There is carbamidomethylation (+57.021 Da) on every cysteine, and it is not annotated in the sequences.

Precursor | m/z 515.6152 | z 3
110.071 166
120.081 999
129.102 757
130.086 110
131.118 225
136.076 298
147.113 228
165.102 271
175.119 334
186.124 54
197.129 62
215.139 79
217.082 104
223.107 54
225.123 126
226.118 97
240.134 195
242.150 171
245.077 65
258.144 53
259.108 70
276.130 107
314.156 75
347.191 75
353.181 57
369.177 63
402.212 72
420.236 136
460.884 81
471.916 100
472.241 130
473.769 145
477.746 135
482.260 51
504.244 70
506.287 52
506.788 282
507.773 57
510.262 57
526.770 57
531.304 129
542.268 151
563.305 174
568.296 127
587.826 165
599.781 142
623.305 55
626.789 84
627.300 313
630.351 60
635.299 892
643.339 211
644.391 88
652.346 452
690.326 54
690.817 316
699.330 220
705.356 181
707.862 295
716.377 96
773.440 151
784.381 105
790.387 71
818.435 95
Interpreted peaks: 110.071 (imm(H)), 175.119 (y1), 225.123 (b2-17), 242.150 (b2), 353.181 (y5(2+)), 473.769 (y7(2+)), 568.296 (y4), 587.826 (y9(2+)), 643.339 (y10-18(2+)), 652.346 (y10(2+)), 705.356 (y5), 707.862 (y11-17(2+)), 716.377 (y11(2+)), 818.435 (y6)
Plausible peptides: {"LQELDKLHQQHR": "99%"}
Modified residues: none; Elemental formula: C66H109N23O20; Calculated monoisotopic mass: 1543.8219 Da; Error: +1.2 ppm; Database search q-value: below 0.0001; Measured neutral mass: 1543.824 Da; Residues whose order the peaks leave open: L4-D5, Q9-H11

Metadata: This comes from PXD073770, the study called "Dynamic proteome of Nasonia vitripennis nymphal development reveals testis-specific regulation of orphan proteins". The sample was taken from Nasonia vitripennis. Proteolytic enzyme: trypsin. MS instrument: Q Exactive HF.